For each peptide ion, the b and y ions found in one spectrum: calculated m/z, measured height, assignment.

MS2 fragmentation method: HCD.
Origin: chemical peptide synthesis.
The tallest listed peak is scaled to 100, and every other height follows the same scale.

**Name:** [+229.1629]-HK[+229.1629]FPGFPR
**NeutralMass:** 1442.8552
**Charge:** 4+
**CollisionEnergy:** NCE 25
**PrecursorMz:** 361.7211
mz          rel. int. % ion
136.589     1           y2^2
175.119     7           y1
184.118     21          b1^2
242.167     6           b2^3
272.172     19          y2
287.161     34          y5^2
291.190     5           b3^3
342.548     3           b5^3
362.747     100         b2^2
367.229     6           b1
419.240     8           y3
436.281     63          b3^2
476.262     36          y4
513.318     20          b5^2
573.314     45          y5
$$$$

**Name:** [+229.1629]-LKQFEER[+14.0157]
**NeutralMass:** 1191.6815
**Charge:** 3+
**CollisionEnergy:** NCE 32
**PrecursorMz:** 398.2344
mz          rel. int. % ion
189.135     100         y1
318.177     58          y2
447.220     56          y3
471.349     76          b2
594.288     53          y4
599.408     11          b3
722.347     19          y5
$$$$

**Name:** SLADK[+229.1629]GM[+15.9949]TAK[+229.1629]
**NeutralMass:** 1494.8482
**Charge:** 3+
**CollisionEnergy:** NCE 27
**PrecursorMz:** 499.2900
mz          rel. int. % ion
201.123     70          b2
272.160     17          b3
376.276     64          y1
447.313     69          y2
474.755     17          b7^2
548.361     100         y3
555.341     42          y6^2
612.855     76          y7^2
648.373     91          y8^2
744.445     17          b5
752.417     24          y5
801.467     17          b6
$$$$

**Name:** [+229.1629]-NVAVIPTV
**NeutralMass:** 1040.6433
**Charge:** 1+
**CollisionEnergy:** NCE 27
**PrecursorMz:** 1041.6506
mz          rel. int. % ion
316.187     2           y3
344.213     2           b1
443.282     7           b2
514.319     13          b3
613.387     47          b4
726.471     100         b5
924.572     3           b7
$$$$

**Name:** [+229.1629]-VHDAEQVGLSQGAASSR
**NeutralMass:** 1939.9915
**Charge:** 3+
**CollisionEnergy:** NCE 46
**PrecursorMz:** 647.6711
mz          rel. int. % ion
175.119     13          y1
233.652     37          b2^2
262.151     4           y2
291.166     100         b3^2
326.684     40          b4^2
329.239     28          b1
349.183     6           y3
391.206     26          b5^2
420.220     6           y4
455.235     19          b6^2
466.298     19          b2
491.257     5           y5
548.279     21          y6
581.324     42          b3
652.362     18          b4
676.337     8           y7
763.369     20          y8
781.404     27          b5
876.453     3           y9
909.463     7           b6
933.475     16          y10
1032.543    3           y11
$$$$

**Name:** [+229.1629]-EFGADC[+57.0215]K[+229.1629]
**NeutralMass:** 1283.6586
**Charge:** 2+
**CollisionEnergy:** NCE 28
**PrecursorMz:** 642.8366
mz          rel. int. % ion
359.213     48          b1
376.276     8           y1
463.734     2           y6^2
506.281     17          b2
536.306     100         y2
563.303     6           b3
651.333     12          y3
749.367     69          b5
779.392     15          y5
909.397     3           b6
926.460     23          y6
$$$$

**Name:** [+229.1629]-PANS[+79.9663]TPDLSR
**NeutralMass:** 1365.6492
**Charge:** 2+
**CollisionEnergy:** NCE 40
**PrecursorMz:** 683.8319
mz          rel. int. % ion
175.119     100         y1
262.151     13          y2
375.235     72          y3
398.260     18          b2
512.303     15          b3
587.315     15          y5
688.362     8           y6
$$$$

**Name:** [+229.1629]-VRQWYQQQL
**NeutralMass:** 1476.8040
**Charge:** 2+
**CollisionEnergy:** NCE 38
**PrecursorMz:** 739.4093
mz          rel. int. % ion
132.102     13          y1
260.160     10          y2
329.239     14          b1
388.219     2           y3
400.242     21          b4^2
481.774     34          b5^2
485.340     18          b2
545.803     100         b6^2
609.833     87          b7^2
613.398     12          b3
673.862     47          b8^2
799.478     15          b4
962.541     33          b5
1090.599    38          b6
1149.580    7           y8
1218.658    16          b7
$$$$

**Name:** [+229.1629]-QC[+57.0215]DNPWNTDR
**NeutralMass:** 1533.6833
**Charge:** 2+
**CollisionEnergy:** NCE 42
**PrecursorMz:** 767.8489
mz          rel. int. % ion
175.119     100         y1
290.146     10          y2
358.229     39          b1
391.194     11          y3
505.237     10          y4
518.259     15          b2
633.286     75          b3
691.316     6           y5
747.329     83          b4
788.369     26          y6
844.382     9           b5
902.411     41          y7
1017.438    4           y8
1030.461    2           b6
1144.504    2           b7
1177.469    6           y9
$$$$

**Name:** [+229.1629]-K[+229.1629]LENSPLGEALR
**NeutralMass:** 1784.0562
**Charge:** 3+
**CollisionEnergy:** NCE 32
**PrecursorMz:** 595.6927
mz          rel. int. % ion
175.119     52          y1
294.218     16          b1^2
350.760     12          b2^2
359.240     32          y3
378.224     8           y7^2
415.281     56          b3^2
472.302     32          b4^2
515.818     56          b5^2
545.304     16          y5
564.345     8           b6^2
620.887     32          b7^2
649.398     28          b8^2
658.388     12          y6
713.919     100         b9^2
749.438     76          b10^2
755.441     40          y7
805.980     32          b11^2
842.473     60          y8
956.516     24          y9
1030.630    4           b5
1085.559    8           y10
1198.643    8           y11
$$$$